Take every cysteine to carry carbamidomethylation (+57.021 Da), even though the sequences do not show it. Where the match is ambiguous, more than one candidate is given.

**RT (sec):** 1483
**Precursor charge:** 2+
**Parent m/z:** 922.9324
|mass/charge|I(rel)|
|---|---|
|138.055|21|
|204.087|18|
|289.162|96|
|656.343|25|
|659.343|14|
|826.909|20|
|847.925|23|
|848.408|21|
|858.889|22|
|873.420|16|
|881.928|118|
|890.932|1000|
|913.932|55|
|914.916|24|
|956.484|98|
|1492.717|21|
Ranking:
1. EQM(ox)EQARPAEQLEGGR | 90%
PTMs: oxidation on M3
Formula: C73H121N25O29S
Calculated mass: 1843.8483 Da
Error: +1.1 ppm
Bond coverage: 4 of 15
Fragment ions: 289.16 (y(3)+), 656.34 (y(12)++), 659.34 (y(6)+), 890.93 (precursor-CH4SO++), 913.93 (precursor-H2O++), 956.48 (y(9)+)

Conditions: Organism of origin: Dreissena polymorpha. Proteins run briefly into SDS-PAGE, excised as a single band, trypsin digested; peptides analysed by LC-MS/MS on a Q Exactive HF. Digest: trypsin.